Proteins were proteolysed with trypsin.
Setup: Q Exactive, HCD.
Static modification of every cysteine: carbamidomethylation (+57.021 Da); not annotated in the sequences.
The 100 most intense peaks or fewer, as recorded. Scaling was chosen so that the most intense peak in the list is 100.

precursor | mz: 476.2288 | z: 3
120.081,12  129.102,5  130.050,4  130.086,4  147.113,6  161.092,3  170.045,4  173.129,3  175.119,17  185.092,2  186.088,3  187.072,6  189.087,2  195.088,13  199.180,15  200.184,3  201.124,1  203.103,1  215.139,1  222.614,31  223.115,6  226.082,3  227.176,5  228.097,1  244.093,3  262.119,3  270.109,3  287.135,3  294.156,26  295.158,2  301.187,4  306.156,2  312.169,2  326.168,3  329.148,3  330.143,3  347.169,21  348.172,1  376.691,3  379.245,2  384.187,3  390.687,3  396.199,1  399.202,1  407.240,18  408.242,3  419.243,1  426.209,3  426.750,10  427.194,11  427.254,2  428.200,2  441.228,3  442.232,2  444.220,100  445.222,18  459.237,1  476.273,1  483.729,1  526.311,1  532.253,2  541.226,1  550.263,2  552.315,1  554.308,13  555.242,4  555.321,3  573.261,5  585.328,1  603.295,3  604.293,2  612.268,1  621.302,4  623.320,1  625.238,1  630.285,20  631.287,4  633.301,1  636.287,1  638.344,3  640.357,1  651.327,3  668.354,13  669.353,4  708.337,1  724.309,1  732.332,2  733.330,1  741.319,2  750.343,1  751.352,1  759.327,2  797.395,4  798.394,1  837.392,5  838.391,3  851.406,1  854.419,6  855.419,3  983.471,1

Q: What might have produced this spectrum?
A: GHVIFNEGEPGDR - 99%

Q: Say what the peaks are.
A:
- y1, 175.119
- y3, 347.169
- y4, 444.220
- y4++, 222.614
- y5, 573.261
- y5++, 287.135
- y6, 630.285
- y7, 759.327
- b2, 195.088
- b3, 294.156
- b4, 407.240
- b5, 554.308
- b6, 668.354
- b7, 797.395
- b7++, 399.202
- b8, 854.419
- y3-NH3, 330.143
- y4-H2O, 426.209
- y4-NH3, 427.194
- y6-H2O, 612.268
- y7-H2O, 741.319
- b6-NH3, 651.327
- b6-NH3++, 326.168
- b7-NH3++, 390.687
- b8-NH3, 837.392
- a4, 379.245
- a5, 526.311
- a6, 640.357
- internal-EG, 187.072
- internal-NE-H2O, 226.082
- internal-NE, 244.093
- internal-FN, 262.119
- internal-PGD, 270.109
- immonium F, 120.081
- y4++ isotope, 223.115
- b3 isotope, 295.158
- y3 isotope, 348.172
- b4 isotope, 408.242
- y4-NH3 isotope, 428.200
- y4 isotope, 445.222
- y6 isotope, 631.287
- b6 isotope, 669.353
- b7 isotope, 798.394
- b8-NH3 isotope, 838.391
- b8 isotope, 855.419

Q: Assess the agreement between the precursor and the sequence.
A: By calculation the m/z is 476.2285, which means an error of +0.6 ppm.

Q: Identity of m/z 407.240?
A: What appears at m/z 407.240 is b4, namely the first 4 residues (GHVI), charge 1+.

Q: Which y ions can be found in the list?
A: y1, y3, y4, y5, y6 and y7.